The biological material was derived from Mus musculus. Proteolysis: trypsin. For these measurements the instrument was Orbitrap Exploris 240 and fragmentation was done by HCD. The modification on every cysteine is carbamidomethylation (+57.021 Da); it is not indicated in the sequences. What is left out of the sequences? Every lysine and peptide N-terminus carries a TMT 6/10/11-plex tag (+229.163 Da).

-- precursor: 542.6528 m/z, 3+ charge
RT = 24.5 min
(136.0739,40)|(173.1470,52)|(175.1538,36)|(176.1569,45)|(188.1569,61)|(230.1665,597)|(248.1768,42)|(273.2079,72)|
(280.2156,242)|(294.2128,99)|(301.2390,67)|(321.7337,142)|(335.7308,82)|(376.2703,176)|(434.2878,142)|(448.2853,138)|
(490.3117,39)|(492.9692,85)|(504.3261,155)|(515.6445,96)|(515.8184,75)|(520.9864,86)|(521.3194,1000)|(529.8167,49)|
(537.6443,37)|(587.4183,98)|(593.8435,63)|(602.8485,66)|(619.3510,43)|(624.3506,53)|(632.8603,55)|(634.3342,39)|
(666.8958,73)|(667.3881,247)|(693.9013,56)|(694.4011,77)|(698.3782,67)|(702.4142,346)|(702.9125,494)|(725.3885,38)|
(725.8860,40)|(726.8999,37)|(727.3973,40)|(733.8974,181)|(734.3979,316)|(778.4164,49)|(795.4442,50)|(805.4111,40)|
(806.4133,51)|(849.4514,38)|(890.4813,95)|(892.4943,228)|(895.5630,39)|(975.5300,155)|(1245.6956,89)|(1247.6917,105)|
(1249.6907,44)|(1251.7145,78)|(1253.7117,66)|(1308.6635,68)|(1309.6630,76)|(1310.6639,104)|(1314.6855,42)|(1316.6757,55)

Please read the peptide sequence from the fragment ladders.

The 3+ precursor ion, m/z 542.6528, has neutral mass 1624.937 Da.

y series, C-terminal end first, starting from the mass of water plus a proton (19.018):
y1 376.2703: +357.2525 = K(+229.16)
y2 504.3261: +128.0558 = Q
y3 667.3881: +163.0620 = Y
y4 795.4442: +128.0561 = Q
y5 892.4943: +97.0501 = P
Subtract the last y ion from the whole peptide (MH+): 733.45 = maybe K(+229.16) + M(+15.99), after taking off the terminal +229.16; order not shown

What the steps support is [gap 733.45]PQYQK; they leave the rest open.

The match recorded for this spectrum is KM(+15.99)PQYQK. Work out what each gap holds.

733.45 Da is (+229.16)-K(+229.16)M(+15.99), whose residues add up to 733.456.
Calculated mass 1624.958 Da; observed 1624.937 Da.

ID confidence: 99%
Peak annotations: 376.2703 y1 +K, 504.3261 y2 +Q, 667.3881 y3 +Y, 795.4442 y4 +Q, 892.4943 y5 +P, 587.4183 b1 +K, 294.2128 b1++, 778.4164 y4-NH3, 975.5300 y6-CH4SO, 895.5630 b4-CH4SO, 521.3194 precursor-CH4SO+++, 136.0739 imm. Y, 230.1665 intact tag